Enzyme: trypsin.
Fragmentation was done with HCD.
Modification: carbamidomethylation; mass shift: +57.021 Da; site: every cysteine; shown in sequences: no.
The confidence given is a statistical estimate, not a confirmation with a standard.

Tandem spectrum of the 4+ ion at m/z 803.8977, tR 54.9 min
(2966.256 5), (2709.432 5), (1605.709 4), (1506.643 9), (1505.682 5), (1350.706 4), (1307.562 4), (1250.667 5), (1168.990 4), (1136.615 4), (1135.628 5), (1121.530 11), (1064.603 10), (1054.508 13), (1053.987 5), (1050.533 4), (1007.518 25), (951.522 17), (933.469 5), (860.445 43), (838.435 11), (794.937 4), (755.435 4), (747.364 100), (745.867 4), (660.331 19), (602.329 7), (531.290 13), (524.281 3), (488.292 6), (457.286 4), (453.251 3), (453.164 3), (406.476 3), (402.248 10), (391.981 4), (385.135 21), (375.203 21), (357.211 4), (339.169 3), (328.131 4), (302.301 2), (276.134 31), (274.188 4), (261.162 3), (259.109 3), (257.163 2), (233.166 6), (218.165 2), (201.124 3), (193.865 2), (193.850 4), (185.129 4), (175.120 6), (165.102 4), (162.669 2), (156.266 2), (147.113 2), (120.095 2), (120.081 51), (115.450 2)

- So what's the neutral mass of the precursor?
  3211.562 Da, the result of (m/z minus 1.00728) times 4.

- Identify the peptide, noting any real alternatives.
  FQVLNPTWSAEAHGLAPDGDVFLSEEQVR
Confidence: almost certain, 99%

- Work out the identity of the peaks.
  y1 +R: 175.120
y2 +V: 274.188
y3 +Q: 402.248
y4 +E: 531.290
y5 +E: 660.331
y6 +S: 747.364
y7 +L: 860.445
y8 +F: 1007.518
y13^2: 745.867
b2 +FQ: 276.134
b3 +V: 375.203
b4 +L: 488.292
b5 +N: 602.329
b20^2: 1053.987
y2-NH3: 257.163
b2-NH3: 259.109
int. LA: 185.129
int. LS: 201.124
int. FL-CO: 233.166
int. FL: 261.162
int. PDGD: 385.135
immonium F: 120.081

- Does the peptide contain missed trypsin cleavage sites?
  Zero missed sites.

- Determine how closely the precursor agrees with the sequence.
  Error in ppm: +1.3 (calculated m/z 803.8966).

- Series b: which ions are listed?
  b2, b3, b4, b5 and b20.